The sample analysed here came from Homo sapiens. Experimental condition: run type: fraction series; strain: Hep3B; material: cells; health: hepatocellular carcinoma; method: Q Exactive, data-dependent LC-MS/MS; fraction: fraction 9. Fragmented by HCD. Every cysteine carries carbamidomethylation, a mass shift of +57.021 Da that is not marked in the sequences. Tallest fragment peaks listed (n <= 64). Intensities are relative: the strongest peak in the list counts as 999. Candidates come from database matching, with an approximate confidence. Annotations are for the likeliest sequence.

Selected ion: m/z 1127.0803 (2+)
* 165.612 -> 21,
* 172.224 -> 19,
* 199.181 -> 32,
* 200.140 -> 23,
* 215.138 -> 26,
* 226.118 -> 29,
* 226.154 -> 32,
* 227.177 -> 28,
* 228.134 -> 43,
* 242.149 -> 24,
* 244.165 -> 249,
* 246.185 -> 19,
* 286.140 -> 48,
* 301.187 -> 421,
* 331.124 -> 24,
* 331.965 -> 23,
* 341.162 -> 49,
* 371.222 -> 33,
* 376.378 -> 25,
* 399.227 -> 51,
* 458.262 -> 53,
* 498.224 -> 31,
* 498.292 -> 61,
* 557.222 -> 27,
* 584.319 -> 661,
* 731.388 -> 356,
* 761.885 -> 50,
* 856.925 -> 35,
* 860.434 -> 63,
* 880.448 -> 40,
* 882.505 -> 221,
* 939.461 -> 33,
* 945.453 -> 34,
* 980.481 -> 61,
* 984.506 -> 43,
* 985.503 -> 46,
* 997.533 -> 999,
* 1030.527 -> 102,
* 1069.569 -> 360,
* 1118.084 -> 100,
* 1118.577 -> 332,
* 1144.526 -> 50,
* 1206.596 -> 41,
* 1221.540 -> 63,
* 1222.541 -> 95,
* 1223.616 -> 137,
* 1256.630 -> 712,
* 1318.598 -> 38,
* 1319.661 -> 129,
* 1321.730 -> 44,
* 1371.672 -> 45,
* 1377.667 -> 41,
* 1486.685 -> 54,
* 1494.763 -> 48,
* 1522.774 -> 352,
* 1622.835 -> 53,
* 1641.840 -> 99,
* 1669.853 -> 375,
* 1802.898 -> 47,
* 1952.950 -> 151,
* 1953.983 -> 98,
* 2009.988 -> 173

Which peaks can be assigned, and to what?
199.181 int. LL-CO; 226.154 y2-H2O; 227.177 int. LL; 244.165 y2; 286.140 b3; 301.187 y3; 341.162 int. PWG; 399.227 b4; 498.292 b5; 584.319 y5; 731.388 y6; 761.885 b14²⁺; 860.434 y7; 882.505 b8; 984.506 y17²⁺; 997.533 b9; 1030.527 y9; 1069.569 y19²⁺; 1118.084 precursor-H2O²⁺; 1118.577 precursor-NH3²⁺; 1206.596 b11-NH3; 1223.616 b11; 1256.630 y11; 1371.672 y12; 1486.685 y13; 1522.774 b14; 1641.840 a15; 1669.853 b15; 1952.950 b17; 2009.988 b18

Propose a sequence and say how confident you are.
N(+0.98)GLLVIRDDPEGLEFPWGPK
Chance of being right: 99%